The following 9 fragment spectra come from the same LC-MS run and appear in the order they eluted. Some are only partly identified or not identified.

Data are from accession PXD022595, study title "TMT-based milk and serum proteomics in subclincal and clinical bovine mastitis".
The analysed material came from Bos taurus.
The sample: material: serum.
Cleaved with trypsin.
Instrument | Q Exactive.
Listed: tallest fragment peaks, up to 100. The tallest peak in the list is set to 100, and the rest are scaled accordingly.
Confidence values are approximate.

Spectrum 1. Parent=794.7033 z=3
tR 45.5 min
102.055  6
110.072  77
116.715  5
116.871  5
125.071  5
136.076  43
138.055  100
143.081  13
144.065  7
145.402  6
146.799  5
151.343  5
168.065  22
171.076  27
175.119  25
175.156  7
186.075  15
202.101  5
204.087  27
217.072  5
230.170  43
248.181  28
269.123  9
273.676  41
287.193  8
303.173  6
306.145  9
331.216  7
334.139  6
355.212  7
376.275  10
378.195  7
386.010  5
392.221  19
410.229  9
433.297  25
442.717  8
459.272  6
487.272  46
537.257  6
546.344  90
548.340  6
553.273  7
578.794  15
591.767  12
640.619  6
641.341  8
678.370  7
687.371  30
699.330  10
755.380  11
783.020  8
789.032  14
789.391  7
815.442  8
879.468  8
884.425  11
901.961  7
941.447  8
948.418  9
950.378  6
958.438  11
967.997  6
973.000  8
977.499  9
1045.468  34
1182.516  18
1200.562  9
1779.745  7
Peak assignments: y1 +R = 175.12, y2 +Q = 303.17, y4 +YS = 553.27, y7 +YNQ = 958.44, y8 +S = 1045.47, y9 +H = 1182.52, y9(2+) = 591.77, y17(2+) = 948.42, b1 +[+229.1629]-G = 287.19, b3 +AE = 487.27, b5 +PG = 641.34, b6 +N = 755.38, b7 +E = 884.43, b8 +G = 941.45, b11 +STA = 1200.56, a3 = 459.27, precursor-NH3(3+) = 789.03, int(PGN) = 269.12, imm E = 102.06, imm H = 110.07, imm Y = 136.08, intact tag = 230.17
Leading candidate: [+229.1629]-GAEPGNEGSTAHSYNQYSQR [99%]

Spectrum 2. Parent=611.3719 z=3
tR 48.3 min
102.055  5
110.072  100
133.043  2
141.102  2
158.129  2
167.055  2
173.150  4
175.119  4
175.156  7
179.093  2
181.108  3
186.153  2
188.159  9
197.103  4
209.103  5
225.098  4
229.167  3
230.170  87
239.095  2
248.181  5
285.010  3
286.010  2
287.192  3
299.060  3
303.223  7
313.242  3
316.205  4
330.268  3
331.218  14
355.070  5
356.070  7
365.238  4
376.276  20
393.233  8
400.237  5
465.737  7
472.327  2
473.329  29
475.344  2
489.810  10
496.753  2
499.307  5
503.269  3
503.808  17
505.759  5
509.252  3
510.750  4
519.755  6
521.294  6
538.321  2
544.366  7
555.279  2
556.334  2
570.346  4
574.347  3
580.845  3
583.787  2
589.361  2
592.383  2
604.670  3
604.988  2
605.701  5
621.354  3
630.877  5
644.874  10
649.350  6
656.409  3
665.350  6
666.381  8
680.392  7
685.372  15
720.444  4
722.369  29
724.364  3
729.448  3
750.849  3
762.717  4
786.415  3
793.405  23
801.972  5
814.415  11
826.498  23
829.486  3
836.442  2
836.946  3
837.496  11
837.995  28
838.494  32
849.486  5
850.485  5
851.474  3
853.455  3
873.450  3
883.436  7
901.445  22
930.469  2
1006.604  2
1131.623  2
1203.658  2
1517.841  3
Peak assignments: y1 +K[+229.1629] = 376.28, y2 +P = 473.33, y3 +A = 544.37, y5 +GQ = 729.45, y6 +P = 826.50, y7(2+) +K[+229.1629] = 592.38, y8(2+) +Q = 656.41, y9(2+) +Q = 720.44, b1 +[+229.1629]-Y = 393.23, b2 +Q = 521.29, b3 +Q = 649.35, b4 +K[+229.1629] = 1006.60, b4(2+) = 503.81, b6(2+) +PG = 580.85, b7(2+) +Q = 644.87, b8(2+) +A = 680.39, a1 = 365.24, a3 = 621.35, precursor-NH3(3+) = 605.70, intact tag = 230.17
Leading candidate: [+229.1629]-YQQK[+229.1629]PGQAPK[+229.1629] [99%]

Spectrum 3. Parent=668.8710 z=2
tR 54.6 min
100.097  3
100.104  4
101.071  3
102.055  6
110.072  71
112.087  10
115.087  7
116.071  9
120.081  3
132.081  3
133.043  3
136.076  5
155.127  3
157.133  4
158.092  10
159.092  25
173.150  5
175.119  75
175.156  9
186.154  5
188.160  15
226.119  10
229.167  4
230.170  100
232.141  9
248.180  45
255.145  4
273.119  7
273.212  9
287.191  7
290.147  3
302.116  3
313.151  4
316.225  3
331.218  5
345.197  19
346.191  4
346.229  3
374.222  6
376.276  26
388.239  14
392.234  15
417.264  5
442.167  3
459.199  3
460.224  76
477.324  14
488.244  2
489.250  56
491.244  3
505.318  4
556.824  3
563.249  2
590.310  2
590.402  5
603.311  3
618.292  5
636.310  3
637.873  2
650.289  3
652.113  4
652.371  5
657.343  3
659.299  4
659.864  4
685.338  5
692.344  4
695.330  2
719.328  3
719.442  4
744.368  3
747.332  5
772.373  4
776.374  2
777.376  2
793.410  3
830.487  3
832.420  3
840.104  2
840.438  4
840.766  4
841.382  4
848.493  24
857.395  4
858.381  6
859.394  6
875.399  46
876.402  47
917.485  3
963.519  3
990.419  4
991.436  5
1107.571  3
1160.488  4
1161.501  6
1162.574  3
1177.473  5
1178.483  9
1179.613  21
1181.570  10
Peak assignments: y1 +K[+229.1629] = 376.28, y2 +T = 477.32, y3 +L = 590.40, y4 +E = 719.44, y5 +E = 848.49, y6 +N[+0.9840] = 963.52, b1 +[+229.1629]-G = 287.19, b2 +S = 374.22, b3 +N[+0.9840] = 489.25, b4 +E = 618.29, b5 +E = 747.33, y5-H2O = 830.49, a2 = 346.23, precursor-H2O(2+) = 659.86, imm E = 102.06, intact tag = 230.17
Leading candidate: [+229.1629]-GSN[+0.9840]EELTK[+229.1629] [99%]

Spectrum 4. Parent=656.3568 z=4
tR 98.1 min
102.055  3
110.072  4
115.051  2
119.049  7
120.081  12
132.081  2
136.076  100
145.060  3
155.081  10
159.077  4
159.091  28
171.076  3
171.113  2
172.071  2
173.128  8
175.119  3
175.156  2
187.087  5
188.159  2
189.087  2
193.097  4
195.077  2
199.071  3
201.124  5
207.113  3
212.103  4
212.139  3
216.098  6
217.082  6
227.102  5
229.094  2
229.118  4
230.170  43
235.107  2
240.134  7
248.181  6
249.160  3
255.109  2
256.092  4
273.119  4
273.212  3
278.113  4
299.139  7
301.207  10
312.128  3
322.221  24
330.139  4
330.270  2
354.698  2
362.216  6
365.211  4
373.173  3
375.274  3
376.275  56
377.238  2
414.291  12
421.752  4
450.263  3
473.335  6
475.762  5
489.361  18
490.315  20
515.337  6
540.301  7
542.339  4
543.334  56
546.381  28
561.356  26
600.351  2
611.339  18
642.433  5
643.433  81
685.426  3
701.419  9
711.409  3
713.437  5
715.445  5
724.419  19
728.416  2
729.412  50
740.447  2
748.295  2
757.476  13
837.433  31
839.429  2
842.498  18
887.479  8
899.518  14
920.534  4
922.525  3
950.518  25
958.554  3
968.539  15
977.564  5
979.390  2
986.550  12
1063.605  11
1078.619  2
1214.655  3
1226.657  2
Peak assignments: y1 +K[+229.1629] = 376.28, y2 +L = 489.36, y3 +G = 546.38, y4 +P = 643.43, y4(2+) = 322.22, y5 +N = 757.48, y6 +Y = 920.53, y7 +G = 977.56, y8 +T = 1078.62, b1 +[+229.1629]-A = 301.21, b2 +L = 414.29, b3 +E = 543.33, b4 +W = 729.41, b5 +L = 842.50, b6 +G = 899.52, b7 +S = 986.55, b9 +ID = 1214.66, y5-NH3 = 740.45, b4-H2O = 711.41, b7-H2O = 968.54, a1 = 273.21, a3 = 515.34, a4 = 701.42, a7 = 958.55, int(GG) = 115.05, int(GS) = 145.06, int(PG) = 155.08, int(TG) = 159.08, int(LG) = 171.11, int(GN) = 172.07, int(SI-CO) = 173.13, int(DT-CO) = 189.09, int(DT-H2O) = 199.07, int(SI) = 201.12, int(NP) = 212.10, int(NT) = 216.10, int(DT) = 217.08, int(GGN) = 229.09, int(ID) = 229.12, int(GNT-H2O) = 255.11, int(GNT) = 273.12, int(YN) = 278.11, int(TGGN) = 330.14, int(GSID) = 373.17, imm E = 102.06, imm Y = 136.08, imm W = 159.09, intact tag = 230.17
Leading candidate: [+229.1629]-ALEWLGSIDTGGNTGYNPGLK[+229.1629] with an M+1 precursor [98%]

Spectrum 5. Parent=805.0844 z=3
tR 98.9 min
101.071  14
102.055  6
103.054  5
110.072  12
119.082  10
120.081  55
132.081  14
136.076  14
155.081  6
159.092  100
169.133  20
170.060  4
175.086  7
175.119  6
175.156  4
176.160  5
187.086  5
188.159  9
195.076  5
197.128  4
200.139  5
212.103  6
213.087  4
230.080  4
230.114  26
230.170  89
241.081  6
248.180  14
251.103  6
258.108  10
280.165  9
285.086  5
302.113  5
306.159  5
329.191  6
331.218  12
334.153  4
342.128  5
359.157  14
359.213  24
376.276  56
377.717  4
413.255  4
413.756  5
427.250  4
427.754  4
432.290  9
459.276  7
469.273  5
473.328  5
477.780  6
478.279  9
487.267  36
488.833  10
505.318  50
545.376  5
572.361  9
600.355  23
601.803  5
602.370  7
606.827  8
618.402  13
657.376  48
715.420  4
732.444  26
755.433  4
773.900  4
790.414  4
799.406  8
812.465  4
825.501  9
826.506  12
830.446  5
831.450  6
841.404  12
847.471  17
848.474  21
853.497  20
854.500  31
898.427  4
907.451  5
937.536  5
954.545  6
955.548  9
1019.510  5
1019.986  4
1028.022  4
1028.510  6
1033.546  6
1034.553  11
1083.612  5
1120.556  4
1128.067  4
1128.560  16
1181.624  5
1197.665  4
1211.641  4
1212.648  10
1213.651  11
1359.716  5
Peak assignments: nothing assigned
Leading candidate: unassigned

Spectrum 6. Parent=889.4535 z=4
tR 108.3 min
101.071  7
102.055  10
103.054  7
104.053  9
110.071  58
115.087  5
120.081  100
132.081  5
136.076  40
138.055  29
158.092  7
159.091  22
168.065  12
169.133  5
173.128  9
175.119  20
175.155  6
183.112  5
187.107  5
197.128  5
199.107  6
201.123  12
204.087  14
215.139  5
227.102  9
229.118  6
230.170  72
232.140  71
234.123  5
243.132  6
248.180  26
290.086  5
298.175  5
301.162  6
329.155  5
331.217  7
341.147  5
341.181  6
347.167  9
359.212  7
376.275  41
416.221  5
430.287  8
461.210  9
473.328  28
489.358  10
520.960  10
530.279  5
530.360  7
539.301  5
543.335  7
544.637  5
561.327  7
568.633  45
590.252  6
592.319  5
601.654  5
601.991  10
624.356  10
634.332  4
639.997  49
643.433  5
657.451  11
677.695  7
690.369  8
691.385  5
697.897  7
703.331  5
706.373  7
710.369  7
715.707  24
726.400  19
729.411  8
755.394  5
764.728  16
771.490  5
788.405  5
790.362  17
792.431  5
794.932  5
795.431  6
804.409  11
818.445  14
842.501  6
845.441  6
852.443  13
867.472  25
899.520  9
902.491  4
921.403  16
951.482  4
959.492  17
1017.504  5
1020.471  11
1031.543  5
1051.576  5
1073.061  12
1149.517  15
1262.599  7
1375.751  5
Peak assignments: y1 +R = 175.12, y2 +G = 232.14, y3 +N[+0.9840] = 347.17, y4 +N = 461.21, y5 +E = 590.25, y6 +L = 703.33, y7 +S = 790.36, y8 +M = 921.40, y9 +V = 1020.47, y10 +E = 1149.52, y11 +L = 1262.60, b7(2+) = 539.30, b9(2+) +LG = 624.36, b10(2+) +F = 697.90, b11(2+) +G = 726.40, b12(2+) +H = 794.93, b13(2+) +D = 852.44, b13(3+) = 568.63, b14(3+) +V = 601.65, b15(2+) +D = 959.49, b15(3+) = 640.00, b16(3+) +L = 677.70, b17(2+) +N = 1073.06, b17(3+) = 715.71, b18(3+) +F = 764.73, b20(3+) +LE = 845.44, y1-NH3 = 158.09, y3-H2O = 329.16, int(SL-CO) = 173.13, int(SL-H2O) = 183.11, int(SL) = 201.12, int(LE-CO) = 215.14, int(DL) = 229.12, int(LE) = 243.13, imm E = 102.06, imm M = 104.05, imm H = 110.07, imm F = 120.08, imm Y = 136.08, intact tag = 230.17, b14(3+) isotope = 601.99, b12(2+) isotope = 795.43
Leading candidate: [+229.1629]-GRFPLYNLGFGHDVDLNFLEVMSLENN[+0.9840]GR with an M+1 precursor [90%]

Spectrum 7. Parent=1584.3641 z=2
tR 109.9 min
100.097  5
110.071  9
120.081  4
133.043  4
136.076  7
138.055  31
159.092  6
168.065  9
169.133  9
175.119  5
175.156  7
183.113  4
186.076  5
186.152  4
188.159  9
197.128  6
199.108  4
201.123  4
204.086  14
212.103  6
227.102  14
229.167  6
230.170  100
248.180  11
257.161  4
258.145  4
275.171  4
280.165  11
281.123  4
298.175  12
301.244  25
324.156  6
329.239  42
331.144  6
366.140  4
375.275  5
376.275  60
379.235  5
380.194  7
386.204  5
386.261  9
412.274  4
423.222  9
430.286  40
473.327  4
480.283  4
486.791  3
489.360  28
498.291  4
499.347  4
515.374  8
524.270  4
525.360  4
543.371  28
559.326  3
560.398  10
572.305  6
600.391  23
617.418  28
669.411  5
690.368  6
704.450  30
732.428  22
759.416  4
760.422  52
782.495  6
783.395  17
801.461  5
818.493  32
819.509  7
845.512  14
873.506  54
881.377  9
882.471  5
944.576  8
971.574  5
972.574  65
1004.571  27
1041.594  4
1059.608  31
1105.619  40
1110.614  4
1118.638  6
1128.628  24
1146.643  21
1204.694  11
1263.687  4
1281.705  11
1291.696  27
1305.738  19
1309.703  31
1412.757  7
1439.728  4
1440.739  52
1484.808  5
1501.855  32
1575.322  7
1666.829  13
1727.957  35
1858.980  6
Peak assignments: y1 +K[+229.1629] = 376.28, y2 +L = 489.36, y3 +A = 560.40, y4 +G = 617.42, y5 +S = 704.45, y6 +N = 818.49, y7 +W = 1004.57, y8 +T = 1105.62, y9 +V = 1204.69, y10 +T = 1305.74, y12 +PV = 1501.86, y14 +PE = 1727.96, y15 +M = 1858.98, b1 +[+229.1629]-V = 329.24, b2 +T = 430.29, b3 +L = 543.37, b4 +G = 600.39, b5 +C[+57.0215] = 760.42, b6 +L = 873.51, b7 +V = 972.57, b8 +S = 1059.61, b9 +S = 1146.64, b10 +Y = 1309.70, b11 +M = 1440.74, b13 +PE = 1666.83, y6-NH3 = 801.46, b2-H2O = 412.27, b3-H2O = 525.36, b8-H2O = 1041.59, b9-H2O = 1128.63, b10-H2O = 1291.70, a1 = 301.24, a3 = 515.37, a5 = 732.43, a6 = 845.51, a7 = 944.58, a9 = 1118.64, a10 = 1281.71, a11 = 1412.76, int(PV-CO) = 169.13, int(VT-H2O) = 183.11, int(PV) = 197.13, int(PE-CO) = 199.11, int(VT) = 201.12, int(PE) = 227.10, int(PVT-H2O) = 280.17, int(PVT) = 298.18, int(PEP) = 324.16, int(LGC[+57.0215]) = 331.14, int(PEPV) = 423.22, int(PVTVT) = 498.29, int(PEPVT) = 524.27, imm C(cam) = 133.04, imm Y = 136.08, imm W = 159.09, intact tag = 230.17
Leading candidate: [+229.1629]-VTLGC[+57.0215]LVSSYMPEPVTVTWNSGALK[+229.1629] [90%]

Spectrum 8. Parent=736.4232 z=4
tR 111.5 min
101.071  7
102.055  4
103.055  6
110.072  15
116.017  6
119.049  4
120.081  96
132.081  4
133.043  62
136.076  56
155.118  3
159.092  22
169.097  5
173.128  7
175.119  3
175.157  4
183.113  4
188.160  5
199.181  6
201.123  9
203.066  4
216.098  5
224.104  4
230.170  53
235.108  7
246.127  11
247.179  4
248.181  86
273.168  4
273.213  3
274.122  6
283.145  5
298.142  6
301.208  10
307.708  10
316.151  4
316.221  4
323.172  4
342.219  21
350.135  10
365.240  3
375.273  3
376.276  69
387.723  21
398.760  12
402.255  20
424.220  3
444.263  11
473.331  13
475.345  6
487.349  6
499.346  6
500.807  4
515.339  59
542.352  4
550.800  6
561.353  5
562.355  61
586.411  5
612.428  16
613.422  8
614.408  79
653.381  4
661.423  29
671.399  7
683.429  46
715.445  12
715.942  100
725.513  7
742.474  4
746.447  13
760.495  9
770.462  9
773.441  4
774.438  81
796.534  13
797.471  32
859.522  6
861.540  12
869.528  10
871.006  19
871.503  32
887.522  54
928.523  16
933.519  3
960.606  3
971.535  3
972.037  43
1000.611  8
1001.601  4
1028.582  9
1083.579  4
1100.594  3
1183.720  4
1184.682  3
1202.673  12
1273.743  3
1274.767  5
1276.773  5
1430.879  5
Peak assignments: nothing assigned
Leading candidate: no confident match

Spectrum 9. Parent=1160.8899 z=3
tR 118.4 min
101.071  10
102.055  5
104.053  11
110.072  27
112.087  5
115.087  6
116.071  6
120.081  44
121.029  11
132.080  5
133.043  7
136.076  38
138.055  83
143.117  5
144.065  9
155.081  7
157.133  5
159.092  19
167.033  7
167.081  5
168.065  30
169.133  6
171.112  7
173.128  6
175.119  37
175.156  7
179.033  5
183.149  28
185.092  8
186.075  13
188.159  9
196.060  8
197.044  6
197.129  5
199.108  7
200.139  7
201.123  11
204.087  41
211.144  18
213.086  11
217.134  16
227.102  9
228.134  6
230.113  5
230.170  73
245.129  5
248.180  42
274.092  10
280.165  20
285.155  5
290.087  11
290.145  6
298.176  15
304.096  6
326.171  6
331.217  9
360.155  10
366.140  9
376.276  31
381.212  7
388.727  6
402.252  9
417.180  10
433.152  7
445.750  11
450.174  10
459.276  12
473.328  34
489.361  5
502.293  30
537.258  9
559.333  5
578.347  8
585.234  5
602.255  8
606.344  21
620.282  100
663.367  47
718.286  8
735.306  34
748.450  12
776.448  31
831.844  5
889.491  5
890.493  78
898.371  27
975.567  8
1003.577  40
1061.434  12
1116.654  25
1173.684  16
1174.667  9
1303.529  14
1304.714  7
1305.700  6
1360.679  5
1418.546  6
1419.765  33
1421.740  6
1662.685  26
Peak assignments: y1 +R = 175.12, y2 +D = 290.15, y3 +C[+57.0215] = 450.17, y5 +GL = 620.28, y6 +N[+0.9840] = 735.31, y7 +Y = 898.37, y8 +Y = 1061.43, y10 +NQ = 1303.53, y11 +D = 1418.55, y13 +PF = 1662.69, y13(2+) = 831.84, b1 +[+229.1629]-T = 331.22, b2 +A = 402.25, b3 +G = 459.28, b4 +F = 606.34, b5 +G = 663.37, b6 +I = 776.45, b7 +N = 890.49, b8 +I = 1003.58, b9 +L = 1116.65, b10 +G = 1173.68, b11 +M = 1304.71, y3-NH3 = 433.15, y6-NH3 = 718.29, a4 = 578.35, a6 = 748.45, int(GI-CO) = 143.12, int(GI) = 171.11, int(LS-CO) = 173.13, int(PL-CO) = 183.15, int(DP-CO) = 185.09, int(TP) = 199.11, int(IN-CO) = 200.14, int(LS) = 201.12, int(PL) = 211.14, int(DP) = 213.09, int(PF-CO) = 217.13, int(IN) = 228.13, int(PF) = 245.13, int(PLS-H2O) = 280.17, int(GIN) = 285.16, int(PLS) = 298.18, int(GMD) = 304.10, int(DPL) = 326.17, int(PFD) = 360.16, int(LGMD) = 417.18, int(PFDNQ) = 602.26, imm Q = 101.07, imm M = 104.05, imm R-NH3 = 112.09, imm F = 120.08, imm C(cam) = 133.04, imm Y = 136.08, intact tag = 230.17
Leading candidate: [+229.1629]-TAGFGINILGMDPLSTPFDNQYYN[+0.9840]GLC[+57.0215]DR with an M+1 precursor [90%]